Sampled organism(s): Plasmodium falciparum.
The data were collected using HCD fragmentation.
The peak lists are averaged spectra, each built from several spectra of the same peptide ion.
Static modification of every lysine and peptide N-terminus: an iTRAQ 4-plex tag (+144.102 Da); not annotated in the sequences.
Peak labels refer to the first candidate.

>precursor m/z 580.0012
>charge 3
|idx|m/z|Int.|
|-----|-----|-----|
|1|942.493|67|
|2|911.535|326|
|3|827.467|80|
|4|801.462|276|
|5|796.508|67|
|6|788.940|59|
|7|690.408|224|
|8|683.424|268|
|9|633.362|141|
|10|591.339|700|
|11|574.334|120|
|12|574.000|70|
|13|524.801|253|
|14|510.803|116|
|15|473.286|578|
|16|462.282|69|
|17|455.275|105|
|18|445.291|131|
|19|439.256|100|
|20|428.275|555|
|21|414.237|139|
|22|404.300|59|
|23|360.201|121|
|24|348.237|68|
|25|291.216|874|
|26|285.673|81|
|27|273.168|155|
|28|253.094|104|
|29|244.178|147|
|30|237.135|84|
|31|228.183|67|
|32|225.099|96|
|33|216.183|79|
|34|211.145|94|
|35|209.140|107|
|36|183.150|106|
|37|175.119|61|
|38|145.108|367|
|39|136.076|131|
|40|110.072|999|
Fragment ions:
291.216	y1+ +K
428.275	y2+ +H
591.339	y3+ +Y
690.408	y4+ +V
827.467	y5+ +H
414.237	y5++
942.493	y6+ +D
633.362	y9++ +PII
273.168	b1+ +Q
360.201	b2+ +S
473.286	b3+ +L
683.424	b5+ +PI
796.508	b6+ +I
911.535	b7+ +D
524.801	b8++ +H
574.334	b9++ +V
455.275	b3-H2O+
445.291	a3+
574.000	prec-H2O+++
183.150	internal LP-CO
209.140	internal HV-CO
211.145	internal LP
225.099	internal DH-CO
237.135	internal HV
253.094	internal DH
439.256	internal PIID
110.072	immonium H
136.076	immonium Y
145.108	cleaved tag
Likeliest peptide: QSLPIIDHVYHK (near certain, 99%)
PTMs: only the fixed ones | Chemical formula: C75[13C]6H128N20[15N]2O20 | Theoretical neutral mass: 1736.9817 Da | Explained intensity: 87% | Bonds covered: 10 of 11 | From protein: High molecular weight rhoptry protein 2 (RhopH2, C0H571) | Protein positions: 771-782